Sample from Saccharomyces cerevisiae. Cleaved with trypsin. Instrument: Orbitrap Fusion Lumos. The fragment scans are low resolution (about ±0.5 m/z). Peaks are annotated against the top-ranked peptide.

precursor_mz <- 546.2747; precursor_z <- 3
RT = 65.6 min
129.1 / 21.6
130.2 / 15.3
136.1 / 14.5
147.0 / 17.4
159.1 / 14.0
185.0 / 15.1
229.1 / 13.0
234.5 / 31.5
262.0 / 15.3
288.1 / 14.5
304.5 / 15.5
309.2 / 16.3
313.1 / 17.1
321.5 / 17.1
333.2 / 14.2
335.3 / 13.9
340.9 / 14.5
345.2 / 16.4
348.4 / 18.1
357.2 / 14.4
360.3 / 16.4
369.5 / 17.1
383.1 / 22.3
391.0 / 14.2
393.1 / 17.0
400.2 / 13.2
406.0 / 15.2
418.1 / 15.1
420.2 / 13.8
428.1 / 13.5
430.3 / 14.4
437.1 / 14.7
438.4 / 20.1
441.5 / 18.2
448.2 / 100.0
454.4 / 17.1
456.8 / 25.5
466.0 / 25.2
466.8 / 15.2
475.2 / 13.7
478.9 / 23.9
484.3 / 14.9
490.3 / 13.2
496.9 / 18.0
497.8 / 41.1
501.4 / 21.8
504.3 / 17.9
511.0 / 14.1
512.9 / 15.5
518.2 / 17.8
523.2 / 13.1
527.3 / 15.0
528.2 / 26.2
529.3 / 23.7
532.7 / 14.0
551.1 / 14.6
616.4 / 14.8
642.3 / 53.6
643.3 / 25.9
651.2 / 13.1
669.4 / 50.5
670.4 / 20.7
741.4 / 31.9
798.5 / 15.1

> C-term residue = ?
Lysine (K)

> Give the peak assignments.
{"129.1": "y1-H2O", "333.2": "y3", "345.2": "b3", "529.3": "y5", "642.3": "b6", "643.3": "b6 isotope", "669.4": "y7-H3PO4", "670.4": "y7-H3PO4 isotope", "741.4": "b7", "798.5": "y8-H3PO4"}

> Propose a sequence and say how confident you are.
TSRAPEVEAS(ph)PVVSK
Certainty: firm, 99%
Next best: nothing close

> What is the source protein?
DNA repair protein XRS2 (XRS2, P33301), residues 340 to 354.